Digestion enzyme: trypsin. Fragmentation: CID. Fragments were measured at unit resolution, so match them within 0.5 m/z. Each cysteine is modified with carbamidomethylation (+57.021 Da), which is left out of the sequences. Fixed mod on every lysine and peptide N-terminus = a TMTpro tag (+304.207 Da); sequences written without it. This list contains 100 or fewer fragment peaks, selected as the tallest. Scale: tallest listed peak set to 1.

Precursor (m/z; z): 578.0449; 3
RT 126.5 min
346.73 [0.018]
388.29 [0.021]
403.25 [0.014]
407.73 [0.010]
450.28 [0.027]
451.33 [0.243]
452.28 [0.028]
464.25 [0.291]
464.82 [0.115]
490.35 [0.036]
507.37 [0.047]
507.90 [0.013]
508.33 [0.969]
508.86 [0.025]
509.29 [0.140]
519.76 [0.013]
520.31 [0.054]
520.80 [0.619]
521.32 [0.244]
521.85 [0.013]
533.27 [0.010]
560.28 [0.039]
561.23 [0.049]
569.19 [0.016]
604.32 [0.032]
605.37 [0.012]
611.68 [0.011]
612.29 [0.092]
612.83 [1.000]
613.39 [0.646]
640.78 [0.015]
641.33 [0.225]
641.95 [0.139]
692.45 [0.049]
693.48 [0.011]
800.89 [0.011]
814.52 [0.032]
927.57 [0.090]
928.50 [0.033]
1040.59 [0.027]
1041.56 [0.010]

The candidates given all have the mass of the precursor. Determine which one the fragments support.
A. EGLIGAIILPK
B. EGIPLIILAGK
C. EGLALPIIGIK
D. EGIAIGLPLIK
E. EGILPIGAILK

Candidate B. Tally of matched b and y ions: 3 for A, 9 for B, 2 for C, 2 for D and 6 for E.

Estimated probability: 99%
Fragment assignments:
451.33  y1
452.28  y1+i
464.25  b6(2+)
490.35  y2-H2O
507.37  y7-H2O(2+)
508.33  y2
520.80  b7(2+)
604.32  b3
605.37  b3+i
612.83  b9(2+)
641.33  b10(2+)
692.45  y4
693.48  y4+i
814.52  b5
927.57  b6
928.50  b6+i
1040.59  b7
1041.56  b7+i